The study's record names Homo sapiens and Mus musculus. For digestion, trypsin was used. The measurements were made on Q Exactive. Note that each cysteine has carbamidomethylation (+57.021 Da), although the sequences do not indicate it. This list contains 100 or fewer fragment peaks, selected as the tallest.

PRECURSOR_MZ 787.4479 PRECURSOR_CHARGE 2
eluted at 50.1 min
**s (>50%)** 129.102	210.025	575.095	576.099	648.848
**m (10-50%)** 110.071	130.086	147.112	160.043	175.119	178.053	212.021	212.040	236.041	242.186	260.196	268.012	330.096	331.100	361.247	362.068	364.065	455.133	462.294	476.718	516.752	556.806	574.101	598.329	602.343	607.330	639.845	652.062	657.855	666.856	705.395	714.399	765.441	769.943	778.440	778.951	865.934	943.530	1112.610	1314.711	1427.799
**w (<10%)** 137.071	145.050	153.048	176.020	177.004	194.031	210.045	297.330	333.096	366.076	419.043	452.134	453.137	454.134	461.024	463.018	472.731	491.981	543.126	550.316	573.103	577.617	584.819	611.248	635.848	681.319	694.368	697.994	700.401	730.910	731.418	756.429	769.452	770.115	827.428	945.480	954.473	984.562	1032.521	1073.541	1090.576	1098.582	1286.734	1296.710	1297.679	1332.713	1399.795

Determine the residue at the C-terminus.
Lysine [K].

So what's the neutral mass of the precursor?
That works out to 1572.881 Da: (m/z − 1.00728) × 2.

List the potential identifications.
IKELRENTQTTIK
Probability: 0.99

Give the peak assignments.
129.102 y1-H2O, 648.848 b11-H2O++, 657.855 b11++, 147.112 y1, 260.196 y2, 714.399 b12++, 778.440 parent-H2O++, 602.343 y10++, 1427.799 b12, 1314.711 b11, 705.395 b12-H2O++, 361.247 y3, 1112.610 b9, 130.086 y1-NH3, 607.330 b10++, 598.329 b10-H2O++, 666.856 y11++, 462.294 y4, 556.806 b9++, 242.186 b2, 769.452 b6, 731.418 y12++ isotope, 1297.679 b11-NH3, 1296.710 b11-H2O, 984.562 b8, 1073.541 y9-NH3, 1399.795 a12, 730.910 y12++, 1332.713 y11, 1090.576 y9

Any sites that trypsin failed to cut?
Total missed: 2 (after K2 and R5).

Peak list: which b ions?
b2, b6, b8, b9, b10, b11 and b12.

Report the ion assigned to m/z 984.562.
At m/z 984.562 the ion is b8, which denotes the first 8 residues (IKELRENT), charge 1+.